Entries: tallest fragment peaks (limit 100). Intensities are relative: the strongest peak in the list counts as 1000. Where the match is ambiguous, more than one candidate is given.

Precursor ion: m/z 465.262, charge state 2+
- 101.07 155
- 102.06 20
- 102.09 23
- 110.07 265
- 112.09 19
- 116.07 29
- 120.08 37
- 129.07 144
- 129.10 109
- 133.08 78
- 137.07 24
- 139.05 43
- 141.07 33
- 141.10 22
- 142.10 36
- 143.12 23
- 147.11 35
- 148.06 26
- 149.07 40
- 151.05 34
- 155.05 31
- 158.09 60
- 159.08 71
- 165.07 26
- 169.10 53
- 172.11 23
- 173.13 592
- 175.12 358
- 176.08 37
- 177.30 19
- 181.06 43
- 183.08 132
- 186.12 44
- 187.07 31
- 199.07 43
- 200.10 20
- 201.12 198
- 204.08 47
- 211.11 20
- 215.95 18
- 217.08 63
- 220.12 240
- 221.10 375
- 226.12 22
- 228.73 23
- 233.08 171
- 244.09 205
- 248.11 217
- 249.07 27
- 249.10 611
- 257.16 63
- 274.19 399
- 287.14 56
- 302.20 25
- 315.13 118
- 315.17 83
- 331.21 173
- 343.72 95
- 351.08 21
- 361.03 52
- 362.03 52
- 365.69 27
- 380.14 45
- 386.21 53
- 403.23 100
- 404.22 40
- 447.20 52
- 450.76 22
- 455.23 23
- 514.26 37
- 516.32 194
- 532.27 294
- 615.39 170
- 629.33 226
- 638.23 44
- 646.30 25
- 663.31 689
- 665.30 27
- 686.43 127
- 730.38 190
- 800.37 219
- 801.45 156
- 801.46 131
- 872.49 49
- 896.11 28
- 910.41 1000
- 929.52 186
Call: GADAVK(cam)GVR
Reliability: probable, 90%
Alternative assignments: none
Monoisotopic mass: 928.5090 Da
Explained intensity: 26%
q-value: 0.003
Fragment matches: 101.07 a_2; 112.09 imm R-NH3; 129.07 b_2; 158.09 y_1-NH3; 175.12 y_1; 244.09 b_3; 257.16 y_2-NH3; 274.19 y_2; 287.14 a_4; 315.13 b_4; 331.21 y_3; 343.72 y_6^2; 516.32 y_4; 615.39 y_5; 686.43 y_6; 801.46 y_7; 872.49 y_8; 929.52 p

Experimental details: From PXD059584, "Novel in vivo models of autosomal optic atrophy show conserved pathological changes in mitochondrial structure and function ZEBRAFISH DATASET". The sample is from Danio rerio. Experimental condition: material: larval heads. The protease used was trypsin. Spectra from Q Exactive. These are deconvoluted peaks, so an ion of higher charge, the precursor included, can appear at its 1+ m/z.